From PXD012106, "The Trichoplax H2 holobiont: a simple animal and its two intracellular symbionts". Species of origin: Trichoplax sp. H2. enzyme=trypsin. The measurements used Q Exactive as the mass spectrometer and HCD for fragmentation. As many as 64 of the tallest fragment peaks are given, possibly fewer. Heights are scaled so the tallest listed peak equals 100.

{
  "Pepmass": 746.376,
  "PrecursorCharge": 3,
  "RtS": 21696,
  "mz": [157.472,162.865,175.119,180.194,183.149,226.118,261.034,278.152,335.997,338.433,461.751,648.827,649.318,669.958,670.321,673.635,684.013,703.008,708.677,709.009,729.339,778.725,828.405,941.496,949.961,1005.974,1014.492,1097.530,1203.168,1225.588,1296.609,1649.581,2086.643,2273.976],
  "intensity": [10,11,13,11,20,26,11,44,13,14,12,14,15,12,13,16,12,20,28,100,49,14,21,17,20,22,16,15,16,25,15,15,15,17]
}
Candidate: LPQSSSEVIAQDNSDKFLMK (0.90)
From protein: AP-2 complex subunit alpha (TRIADDRAFT_19420, B3RL03)
Position in protein: 690-709
Observed mass: 2236.106 Da
Residues the ladder does not order: P2-Q3, S4-E7, D12-L18, M19-K20
Matched peaks: 183.15 -> a2 | 278.15 -> y2 | 648.83 -> y11^2+ | 708.68 -> y19^3+ | 729.34 -> b7 | 828.41 -> b8 | 941.50 -> b9 | 949.96 -> y17^2+ | 1097.53 -> y9 | 1225.59 -> y10 | 1296.61 -> y11